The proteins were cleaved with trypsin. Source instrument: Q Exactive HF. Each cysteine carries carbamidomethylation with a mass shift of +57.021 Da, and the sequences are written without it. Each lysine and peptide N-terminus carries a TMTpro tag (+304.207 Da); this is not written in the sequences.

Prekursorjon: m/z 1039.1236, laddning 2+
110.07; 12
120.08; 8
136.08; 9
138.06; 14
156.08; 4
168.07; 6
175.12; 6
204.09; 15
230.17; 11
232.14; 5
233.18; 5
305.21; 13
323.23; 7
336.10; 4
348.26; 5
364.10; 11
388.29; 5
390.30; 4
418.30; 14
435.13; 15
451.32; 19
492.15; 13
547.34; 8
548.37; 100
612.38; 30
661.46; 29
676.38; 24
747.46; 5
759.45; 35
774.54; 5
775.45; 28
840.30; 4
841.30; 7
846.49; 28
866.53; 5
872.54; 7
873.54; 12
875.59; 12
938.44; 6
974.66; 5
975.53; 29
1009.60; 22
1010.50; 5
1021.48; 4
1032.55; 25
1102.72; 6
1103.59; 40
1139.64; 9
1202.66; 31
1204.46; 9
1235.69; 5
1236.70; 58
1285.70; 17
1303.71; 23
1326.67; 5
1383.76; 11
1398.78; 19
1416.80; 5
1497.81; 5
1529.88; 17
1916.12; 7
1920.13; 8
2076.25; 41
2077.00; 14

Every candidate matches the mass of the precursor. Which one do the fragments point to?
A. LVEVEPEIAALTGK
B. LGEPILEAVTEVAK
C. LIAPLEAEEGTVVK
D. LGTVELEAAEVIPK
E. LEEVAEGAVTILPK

The answer is LEEVAEGAVTILPK, option E.

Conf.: 0.99
Matched peaks:
  548.37 y2
  1103.59 b8
  1202.66 b9
  975.53 b6
  661.46 y3
  846.49 b5
  775.45 b4
  1032.55 b7
  676.38 b3
  1303.71 b10
  1398.78 b11-H2O
  451.32 y1
  1529.88 b12
  1285.70 b10-H2O
  418.30 b1
  305.21 intact tag
  875.59 y5
  547.34 b2
  1102.72 y8
  974.66 y6
  774.54 y4
  747.46 a4
  1416.80 b11
  390.30 a1